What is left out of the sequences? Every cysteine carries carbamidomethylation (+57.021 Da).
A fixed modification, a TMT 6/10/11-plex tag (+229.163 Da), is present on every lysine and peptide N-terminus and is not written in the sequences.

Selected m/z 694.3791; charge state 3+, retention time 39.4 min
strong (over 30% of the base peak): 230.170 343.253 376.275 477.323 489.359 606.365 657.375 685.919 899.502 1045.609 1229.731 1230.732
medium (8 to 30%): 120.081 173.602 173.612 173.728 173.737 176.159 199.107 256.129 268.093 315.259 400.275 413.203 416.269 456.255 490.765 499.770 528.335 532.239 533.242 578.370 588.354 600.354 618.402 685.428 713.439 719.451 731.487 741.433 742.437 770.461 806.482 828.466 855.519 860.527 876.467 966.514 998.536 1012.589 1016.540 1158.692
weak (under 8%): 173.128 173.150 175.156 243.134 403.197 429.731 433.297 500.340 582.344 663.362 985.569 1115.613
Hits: {"SVPSLDTSVCSIETK": "90%", "SVPSLDTSVCSLETK": "5%"}
The I/L forms fit the peaks equally well.
Modifications: only the fixed ones | Mass error: +1.3 ppm | Intensity explained: 35%
Peak identities under the best match:
376.275: y1+
477.323: y2+
606.365: y3+
719.451: y4+
806.482: y5+
966.514: y6+
416.269: b2+
600.354: b4+
713.439: b5+
828.466: b6+
1016.540: b8+
1115.613: b9+
588.354: y3-H2O+
582.344: b4-H2O+
998.536: b8-H2O+
413.203: internal PSLD
230.170: tag ion

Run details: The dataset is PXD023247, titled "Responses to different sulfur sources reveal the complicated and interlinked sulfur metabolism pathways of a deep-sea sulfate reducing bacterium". Sample source (organism): Oceanidesulfovibrio marinus. Sample conditions: run type: fraction series; strain: CS1; material: cells. The proteins underwent trypsin digestion. The measurements used Q Exactive Plus as the mass spectrometer and HCD for fragmentation.